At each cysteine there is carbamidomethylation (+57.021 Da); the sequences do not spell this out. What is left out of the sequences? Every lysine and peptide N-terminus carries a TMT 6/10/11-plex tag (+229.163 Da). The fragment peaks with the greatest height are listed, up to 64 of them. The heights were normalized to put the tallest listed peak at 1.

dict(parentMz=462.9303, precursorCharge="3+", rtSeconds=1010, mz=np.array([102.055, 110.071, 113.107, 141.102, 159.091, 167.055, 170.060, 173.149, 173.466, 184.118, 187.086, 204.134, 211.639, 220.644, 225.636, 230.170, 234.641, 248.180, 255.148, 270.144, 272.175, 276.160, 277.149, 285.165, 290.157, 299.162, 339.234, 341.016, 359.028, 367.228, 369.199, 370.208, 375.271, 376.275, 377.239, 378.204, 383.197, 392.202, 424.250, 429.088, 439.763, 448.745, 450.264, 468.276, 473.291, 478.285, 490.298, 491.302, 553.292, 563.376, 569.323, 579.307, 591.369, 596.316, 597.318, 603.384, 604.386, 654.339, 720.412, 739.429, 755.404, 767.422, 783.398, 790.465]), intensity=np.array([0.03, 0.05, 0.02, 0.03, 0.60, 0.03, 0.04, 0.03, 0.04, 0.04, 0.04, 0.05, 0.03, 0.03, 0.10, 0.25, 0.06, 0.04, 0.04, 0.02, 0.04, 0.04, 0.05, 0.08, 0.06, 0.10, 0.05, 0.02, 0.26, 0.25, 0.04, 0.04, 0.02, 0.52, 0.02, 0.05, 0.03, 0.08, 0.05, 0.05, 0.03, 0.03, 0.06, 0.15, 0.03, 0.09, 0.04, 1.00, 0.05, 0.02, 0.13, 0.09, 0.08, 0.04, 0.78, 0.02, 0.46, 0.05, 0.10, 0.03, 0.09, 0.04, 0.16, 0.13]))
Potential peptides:
1. HTEWLDK: 99%
Elemental formula: C58[13C]8H101N13[15N]2O17; Intensity explained: 75%; Backbone bonds with an ion: 6 of 6; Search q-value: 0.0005; From protein: C2H2-type domain-containing protein (CTHT_0054450, G0SBQ9); Precursor neutral mass: 1385.769 Da; Order not shown by the fragments: none
Matched peaks: 491.302 [y2]; 597.318 [b3]; 159.091 [imm(W)]; 376.275 [y1]; 604.386 [y3]; 367.228 [b1]; 230.170 [tag ion]; 783.398 [b4]; 468.276 [b2]; 569.323 [a3]; 790.465 [y4]; 299.162 [b3++]; 225.636 [b2-H2O++]; 579.307 [b3-H2O]; 755.404 [a4]; 392.202 [b4++]; 450.264 [b2-H2O]; 290.157 [b3-H2O++]; 234.641 [b2++]; 110.071 [imm(H)]; 339.234 [a1]; 184.118 [b1++]; 383.197 [b4-H2O++]; 473.291 [y2-H2O]; 448.745 [b5++]; 102.055 [imm(E)]

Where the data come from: Sample: Thermochaetoides thermophila. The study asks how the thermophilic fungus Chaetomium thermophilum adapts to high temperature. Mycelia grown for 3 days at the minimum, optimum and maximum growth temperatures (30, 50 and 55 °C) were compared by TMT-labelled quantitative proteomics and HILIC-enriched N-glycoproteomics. Recorded for this sample: strain: CGMCC 3.17990; material: mycelium; medium: CCM medium; time: 3 days growth; temperature: 30, 50 and 55 °C mixed in one TMT set; fraction: 16. Protein digestion was performed with trypsin. The measurements used Q Exactive Plus as the mass spectrometer and HCD for fragmentation.